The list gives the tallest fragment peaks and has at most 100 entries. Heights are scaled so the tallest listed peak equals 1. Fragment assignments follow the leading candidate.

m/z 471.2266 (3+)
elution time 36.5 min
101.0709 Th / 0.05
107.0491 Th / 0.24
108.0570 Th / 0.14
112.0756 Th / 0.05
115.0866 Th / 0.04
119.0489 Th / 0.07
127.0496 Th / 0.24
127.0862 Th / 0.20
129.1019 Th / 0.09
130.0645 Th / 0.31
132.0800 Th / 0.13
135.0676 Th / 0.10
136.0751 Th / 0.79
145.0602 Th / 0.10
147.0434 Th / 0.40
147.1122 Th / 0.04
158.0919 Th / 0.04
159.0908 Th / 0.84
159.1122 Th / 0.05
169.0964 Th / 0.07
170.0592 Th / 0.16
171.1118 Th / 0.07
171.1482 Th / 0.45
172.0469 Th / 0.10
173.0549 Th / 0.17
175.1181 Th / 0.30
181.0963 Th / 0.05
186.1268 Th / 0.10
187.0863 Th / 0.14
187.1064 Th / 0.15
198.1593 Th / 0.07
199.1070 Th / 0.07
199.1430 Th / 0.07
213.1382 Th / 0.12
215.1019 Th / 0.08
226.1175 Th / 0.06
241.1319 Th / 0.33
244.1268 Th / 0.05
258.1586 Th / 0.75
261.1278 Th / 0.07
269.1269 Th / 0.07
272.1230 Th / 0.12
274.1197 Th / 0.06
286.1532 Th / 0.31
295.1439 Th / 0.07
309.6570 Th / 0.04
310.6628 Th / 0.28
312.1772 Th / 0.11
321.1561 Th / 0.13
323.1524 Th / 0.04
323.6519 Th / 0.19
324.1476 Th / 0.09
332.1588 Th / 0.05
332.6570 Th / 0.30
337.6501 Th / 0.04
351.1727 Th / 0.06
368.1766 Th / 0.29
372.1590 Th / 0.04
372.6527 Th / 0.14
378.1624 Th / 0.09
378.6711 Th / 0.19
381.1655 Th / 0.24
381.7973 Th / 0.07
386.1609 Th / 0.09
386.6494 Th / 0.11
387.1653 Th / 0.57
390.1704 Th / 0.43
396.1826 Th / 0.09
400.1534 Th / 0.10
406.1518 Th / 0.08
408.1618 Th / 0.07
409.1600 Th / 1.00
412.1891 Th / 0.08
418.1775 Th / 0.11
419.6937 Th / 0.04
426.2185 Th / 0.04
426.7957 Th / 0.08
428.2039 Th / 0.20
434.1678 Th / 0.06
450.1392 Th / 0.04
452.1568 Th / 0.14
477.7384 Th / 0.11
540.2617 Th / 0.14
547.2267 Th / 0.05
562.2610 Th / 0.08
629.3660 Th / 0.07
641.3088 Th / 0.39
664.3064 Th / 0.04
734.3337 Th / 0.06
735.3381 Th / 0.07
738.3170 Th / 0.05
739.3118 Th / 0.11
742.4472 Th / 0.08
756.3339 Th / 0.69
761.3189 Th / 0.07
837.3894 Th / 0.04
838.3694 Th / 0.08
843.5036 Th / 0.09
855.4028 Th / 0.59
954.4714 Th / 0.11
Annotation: 175.12 [y1] | 312.18 [y2] | 426.22 [y3] | 540.26 [y4] | 641.31 [y5] | 321.16 [y5++] | 756.33 [y6] | 378.67 [y6++] | 855.40 [y7] | 428.20 [y7++] | 954.47 [y8] | 477.74 [y8++] | 173.05 [b2] | 272.12 [b3] | 158.09 [y1-NH3] | 738.32 [y6-H2O] | 739.31 [y6-NH3] | 837.39 [y7-H2O] | 838.37 [y7-NH3] | 419.69 [y7-NH3++] | 562.26 [y9-NH3++] | 145.06 [a2] | 244.13 [a3] | 159.09 [Imm-W]
Sequence: GDVWVVDTNNHR 99%
Molecular formula: C60H90N20O20 | Calculated monoisotopic mass: 1410.6640 Da | Share of listed intensity explained: 28% | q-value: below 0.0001 | Protein match: Putative NHL repeat protein (NITMOv2_1342, A0A0K2G9Z7) | Protein positions: 740-751 | Organism: Nitrospira moscoviensis | Order taken from the database: G1-D2

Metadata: The sample derives from Nitrospira moscoviensis. Digestion protease: trypsin. MS instrument: Q Exactive.